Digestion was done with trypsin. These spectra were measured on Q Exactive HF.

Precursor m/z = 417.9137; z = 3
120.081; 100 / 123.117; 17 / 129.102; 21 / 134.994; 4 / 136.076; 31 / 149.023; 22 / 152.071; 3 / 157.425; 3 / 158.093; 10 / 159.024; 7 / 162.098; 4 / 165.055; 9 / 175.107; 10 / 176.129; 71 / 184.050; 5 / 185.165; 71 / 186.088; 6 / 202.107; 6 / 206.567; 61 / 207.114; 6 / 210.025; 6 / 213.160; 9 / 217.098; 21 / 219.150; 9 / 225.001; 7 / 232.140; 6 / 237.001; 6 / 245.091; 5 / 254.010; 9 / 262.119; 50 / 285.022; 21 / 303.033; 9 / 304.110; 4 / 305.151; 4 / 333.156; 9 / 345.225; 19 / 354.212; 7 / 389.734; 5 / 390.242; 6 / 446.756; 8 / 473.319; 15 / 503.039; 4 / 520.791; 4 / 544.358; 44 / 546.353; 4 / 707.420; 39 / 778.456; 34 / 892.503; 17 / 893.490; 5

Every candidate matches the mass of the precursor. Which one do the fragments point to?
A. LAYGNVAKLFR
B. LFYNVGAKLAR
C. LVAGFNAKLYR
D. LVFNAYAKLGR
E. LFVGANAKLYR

Answer: D
In terms of matched b and y ions, the counts are 0 for A, 1 for B, 1 for C, 11 for D and 2 for E.

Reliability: 99%
Assigned peaks: [(120.081, "imm(F)"), (136.076, "imm(Y)"), (158.093, "y1-17"), (185.165, "a2"), (186.088, "NA internal"), (213.160, "b2"), (232.140, "y2"), (262.119, "FN internal"), (333.156, "FNA internal"), (345.225, "y3"), (354.212, "y6^2"), (389.734, "y7^2"), (446.756, "y8^2"), (473.319, "y4"), (544.358, "y5"), (707.420, "y6"), (778.456, "y7"), (892.503, "y8")]